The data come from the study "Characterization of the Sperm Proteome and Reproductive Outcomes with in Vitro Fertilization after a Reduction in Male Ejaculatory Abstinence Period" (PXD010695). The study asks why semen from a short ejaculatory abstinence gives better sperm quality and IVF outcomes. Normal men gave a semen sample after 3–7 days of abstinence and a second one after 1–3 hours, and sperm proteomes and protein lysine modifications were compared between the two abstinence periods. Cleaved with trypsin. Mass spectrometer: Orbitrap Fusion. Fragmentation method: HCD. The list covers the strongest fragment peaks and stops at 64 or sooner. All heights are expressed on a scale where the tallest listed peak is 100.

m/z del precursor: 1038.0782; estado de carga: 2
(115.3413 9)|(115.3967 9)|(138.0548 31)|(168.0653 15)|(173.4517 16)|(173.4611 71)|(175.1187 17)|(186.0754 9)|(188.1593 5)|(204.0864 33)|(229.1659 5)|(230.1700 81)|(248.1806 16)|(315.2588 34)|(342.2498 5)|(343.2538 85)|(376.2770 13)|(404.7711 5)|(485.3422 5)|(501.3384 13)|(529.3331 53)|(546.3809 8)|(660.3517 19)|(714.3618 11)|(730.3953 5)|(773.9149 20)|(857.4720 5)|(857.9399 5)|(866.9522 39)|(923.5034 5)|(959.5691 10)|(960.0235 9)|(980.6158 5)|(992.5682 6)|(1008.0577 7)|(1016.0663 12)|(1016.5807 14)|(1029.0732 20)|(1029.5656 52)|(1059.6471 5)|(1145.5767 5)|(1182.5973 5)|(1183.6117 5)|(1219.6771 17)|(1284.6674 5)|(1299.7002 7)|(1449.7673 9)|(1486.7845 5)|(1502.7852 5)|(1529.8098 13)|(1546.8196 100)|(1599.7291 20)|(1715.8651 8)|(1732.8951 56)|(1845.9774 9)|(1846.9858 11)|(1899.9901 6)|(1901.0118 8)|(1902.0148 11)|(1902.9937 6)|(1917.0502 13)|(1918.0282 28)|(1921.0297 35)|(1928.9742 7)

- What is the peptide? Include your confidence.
  1. (tmt)-IWPTEC(cam)QTGQLK(tmt)R | 0.99

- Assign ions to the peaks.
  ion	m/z
y1	175.1187
whole tag	230.1700
a1	315.2588
b1	343.2538
a2	501.3384
b2	529.3331
y11++	773.9149
y12-H2O++	857.9399
y12++	866.9522
p-H2O++	1029.0732
p-NH3++	1029.5656
y7	1059.6471
y8	1219.6771
y10	1449.7673
y11	1546.8196
y12-NH3	1715.8651
y12	1732.8951

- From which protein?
  Cilia- and flagella-associated protein 52 (CFAP52, Q8N1V2), residues 194 to 206.

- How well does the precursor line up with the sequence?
  The deviation from the calculated m/z of 1038.0772 is +0.9 ppm.